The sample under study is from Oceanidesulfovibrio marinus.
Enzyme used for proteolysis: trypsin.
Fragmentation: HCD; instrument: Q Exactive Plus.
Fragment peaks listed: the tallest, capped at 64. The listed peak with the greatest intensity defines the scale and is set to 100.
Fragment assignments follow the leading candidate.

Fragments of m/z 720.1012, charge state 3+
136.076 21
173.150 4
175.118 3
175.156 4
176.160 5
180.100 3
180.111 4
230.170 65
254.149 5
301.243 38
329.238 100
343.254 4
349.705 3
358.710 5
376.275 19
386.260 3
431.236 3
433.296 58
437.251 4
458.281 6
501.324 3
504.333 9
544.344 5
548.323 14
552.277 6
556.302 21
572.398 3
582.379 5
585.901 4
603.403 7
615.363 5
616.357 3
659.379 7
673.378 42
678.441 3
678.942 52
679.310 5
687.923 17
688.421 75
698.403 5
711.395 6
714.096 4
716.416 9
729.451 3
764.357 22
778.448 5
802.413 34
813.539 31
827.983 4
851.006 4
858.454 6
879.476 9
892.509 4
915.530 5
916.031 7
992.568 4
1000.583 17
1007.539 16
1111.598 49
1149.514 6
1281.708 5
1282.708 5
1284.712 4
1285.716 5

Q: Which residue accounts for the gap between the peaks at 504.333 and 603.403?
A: The separation is 99.070, consistent with valine (V) at residue mass 99.068.

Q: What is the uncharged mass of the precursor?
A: Using (m/z − 1.00728) × 3, the mass is 2157.282 Da.

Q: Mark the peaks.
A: 376.28 [y1]; 504.33 [y2]; 603.40 [y3]; 813.54 [y5]; 585.90 [y6++]; 678.94 [y7++]; 851.01 [y11++]; 915.53 [y12++]; 329.24 [b1]; 458.28 [b2]; 802.41 [b6]; 673.38 [b8++]; 778.45 [b10++]; 827.98 [b11++]; 301.24 [a1]; 714.10 [parent-H2O+++]; 544.34 [internal WK(tmt)]; 230.17 [intact tag]; 916.03 [y12++ 13C]

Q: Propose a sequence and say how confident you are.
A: (tmt)-VESAADWK(tmt)PIVQK(tmt) (near certain)

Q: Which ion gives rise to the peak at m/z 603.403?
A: The peak at m/z 603.403 is the ion y3, which here means the last 3 residues (VQK), charge 1+.

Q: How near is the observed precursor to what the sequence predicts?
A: theoretical_mz=720.0995; error=+2.4 ppm.